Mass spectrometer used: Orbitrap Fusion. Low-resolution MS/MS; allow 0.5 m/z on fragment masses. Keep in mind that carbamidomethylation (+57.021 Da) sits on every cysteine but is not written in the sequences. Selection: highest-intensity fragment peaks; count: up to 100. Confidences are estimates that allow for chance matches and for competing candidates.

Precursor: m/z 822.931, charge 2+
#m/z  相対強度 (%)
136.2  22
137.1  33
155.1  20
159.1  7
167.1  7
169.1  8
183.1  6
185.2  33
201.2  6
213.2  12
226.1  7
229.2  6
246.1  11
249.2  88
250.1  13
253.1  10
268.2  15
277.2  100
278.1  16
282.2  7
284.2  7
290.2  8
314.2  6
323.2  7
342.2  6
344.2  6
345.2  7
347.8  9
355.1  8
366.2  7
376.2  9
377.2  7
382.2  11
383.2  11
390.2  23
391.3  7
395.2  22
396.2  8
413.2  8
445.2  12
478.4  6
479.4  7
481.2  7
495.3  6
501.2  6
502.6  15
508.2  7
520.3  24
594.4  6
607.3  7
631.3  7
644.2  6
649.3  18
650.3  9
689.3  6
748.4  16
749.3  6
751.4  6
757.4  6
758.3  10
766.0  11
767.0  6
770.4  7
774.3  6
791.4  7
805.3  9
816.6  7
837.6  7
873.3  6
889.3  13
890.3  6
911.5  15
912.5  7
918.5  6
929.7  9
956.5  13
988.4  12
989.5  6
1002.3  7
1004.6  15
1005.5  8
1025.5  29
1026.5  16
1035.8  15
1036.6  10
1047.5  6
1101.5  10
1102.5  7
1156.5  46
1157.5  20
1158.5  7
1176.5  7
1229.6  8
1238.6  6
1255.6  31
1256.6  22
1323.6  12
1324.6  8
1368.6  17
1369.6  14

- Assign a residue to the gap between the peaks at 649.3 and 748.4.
  The gap amounts to 99.1; the matching residue is valine (V) at residue mass 99.1.

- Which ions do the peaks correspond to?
  155.1 = y1; 268.2 = y2; 383.2 = y3; 520.3 = y4; 649.3 = y5; 748.4 = y6; 911.5 = y7; 1025.5 = y8; 1156.5 = y9; 1255.6 = y10; 1368.6 = y11; 277.2 = b2; 390.2 = b3; 137.1 = y1-H2O; 631.3 = y5-H2O; 1238.6 = y10-NH3; 249.2 = a2; 391.3 = b3 isotope; 650.3 = y5 isotope; 749.3 = y6 isotope; 912.5 = y7 isotope; 1026.5 = y8 isotope; 1157.5 = y9 isotope; 1256.6 = y10 isotope; 1369.6 = y11 isotope

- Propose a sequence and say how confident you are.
  IYIVMNYVEHDLK[+8.0142] (prob. 99%)

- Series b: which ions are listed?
  b2 and b3.

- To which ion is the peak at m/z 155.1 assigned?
  The peak at m/z 155.1 comes from y1, that is, the last residue (K), charge 1+.